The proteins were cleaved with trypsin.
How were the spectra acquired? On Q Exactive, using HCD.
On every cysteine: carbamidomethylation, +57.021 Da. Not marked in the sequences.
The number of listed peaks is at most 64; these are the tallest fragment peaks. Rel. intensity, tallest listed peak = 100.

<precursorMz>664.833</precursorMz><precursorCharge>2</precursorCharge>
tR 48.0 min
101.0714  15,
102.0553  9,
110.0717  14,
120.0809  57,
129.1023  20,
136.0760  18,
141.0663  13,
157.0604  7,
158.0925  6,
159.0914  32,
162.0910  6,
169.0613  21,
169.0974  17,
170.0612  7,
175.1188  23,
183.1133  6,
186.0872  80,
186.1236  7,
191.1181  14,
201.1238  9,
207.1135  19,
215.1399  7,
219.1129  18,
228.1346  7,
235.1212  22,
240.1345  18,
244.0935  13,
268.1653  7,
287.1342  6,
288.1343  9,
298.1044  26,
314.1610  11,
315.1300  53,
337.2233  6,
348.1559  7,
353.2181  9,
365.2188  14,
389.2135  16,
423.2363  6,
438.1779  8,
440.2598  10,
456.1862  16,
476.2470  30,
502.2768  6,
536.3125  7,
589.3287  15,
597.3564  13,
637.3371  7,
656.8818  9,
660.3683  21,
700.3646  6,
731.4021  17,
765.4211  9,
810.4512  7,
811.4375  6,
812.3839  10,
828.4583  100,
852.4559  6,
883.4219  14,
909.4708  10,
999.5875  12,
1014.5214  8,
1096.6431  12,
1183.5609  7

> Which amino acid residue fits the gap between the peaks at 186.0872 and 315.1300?
The step is 129.0428; glutamate (E) has residue mass 129.0426 and matches it.

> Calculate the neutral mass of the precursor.
1327.651 Da; that is (m/z − 1.00728) times 2.

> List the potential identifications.
ANEWPAALSGGQK
Match probability: 99%

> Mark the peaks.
{"immonium Q": 101.0714, "immonium E": 102.0553, "y1-18": 129.1023, "a2": 158.0925, "immonium W": 159.0914, "b2-17": 169.0613, "int. PA": 169.0974, "int. LS-18": 183.1133, "b2": 186.0872, "int. LS": 201.1238, "int. PAA": 240.1345, "int. NE": 244.0935, "a3": 287.1342, "b3-17": 298.1044, "b3": 315.1300, "int. PAAL": 353.2181, "y4": 389.2135, "y5": 476.2470, "y6": 589.3287, "y7": 660.3683, "y8": 731.4021, "y9-18": 810.4512, "y9-17": 811.4375, "y9": 828.4583}

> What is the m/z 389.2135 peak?
The ion at m/z 389.2135 is y4, corresponding to the last 4 residues (GGQK), charge 1+.